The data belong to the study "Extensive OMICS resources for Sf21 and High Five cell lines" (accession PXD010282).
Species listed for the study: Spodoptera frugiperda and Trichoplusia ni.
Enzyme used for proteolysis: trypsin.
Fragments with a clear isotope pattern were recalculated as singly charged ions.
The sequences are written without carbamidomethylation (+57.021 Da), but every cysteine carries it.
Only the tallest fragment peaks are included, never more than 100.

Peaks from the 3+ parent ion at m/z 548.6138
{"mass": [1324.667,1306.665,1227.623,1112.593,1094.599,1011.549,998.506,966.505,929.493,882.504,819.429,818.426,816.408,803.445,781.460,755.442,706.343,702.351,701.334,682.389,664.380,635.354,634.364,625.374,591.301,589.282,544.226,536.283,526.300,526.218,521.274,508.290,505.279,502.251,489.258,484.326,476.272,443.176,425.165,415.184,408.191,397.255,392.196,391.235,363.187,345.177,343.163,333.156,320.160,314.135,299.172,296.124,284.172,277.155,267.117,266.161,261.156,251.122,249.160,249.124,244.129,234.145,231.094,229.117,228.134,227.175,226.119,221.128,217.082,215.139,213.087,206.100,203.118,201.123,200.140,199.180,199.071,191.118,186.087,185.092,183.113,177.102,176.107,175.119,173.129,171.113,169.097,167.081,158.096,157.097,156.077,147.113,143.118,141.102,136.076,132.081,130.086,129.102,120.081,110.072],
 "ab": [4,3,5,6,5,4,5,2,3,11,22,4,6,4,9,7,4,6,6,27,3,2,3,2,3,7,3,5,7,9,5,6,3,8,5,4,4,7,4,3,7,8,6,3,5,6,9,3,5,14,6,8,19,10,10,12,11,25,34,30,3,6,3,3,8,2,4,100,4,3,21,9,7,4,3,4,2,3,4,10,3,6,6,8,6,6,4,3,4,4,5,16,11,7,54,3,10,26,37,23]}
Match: TFAPDTETVGVELHK (near certain, 99%)
Modifications: none | Molecular formula: C73H114N18O25 | Theoretical neutral mass: 1642.8203 Da | Bonds covered: 13 of 14 | Measured neutral mass: 1642.820 Da | Residues whose order the peaks leave open: T1-F2
Peak annotations:
221.128  a2
120.081  imm. F
249.124  b2
682.389  y6
129.102  y1-H2O
110.072  imm. H
284.172  y2
147.113  y1
314.135  int PDT
266.161  y2-H2O
882.504  y8
130.086  y1-NH3
781.460  y7
296.124  int PDT-H2O
397.255  y3
526.300  y4
443.176  int PDTE
508.290  y4-H2O
1112.593  y10
1094.599  y10-H2O
320.160  b3
1227.623  y11
1324.667  y12
1011.549  y9
544.226  int PDTET
1306.665  y12-H2O
664.380  y6-H2O
391.235  y7^2
625.374  y5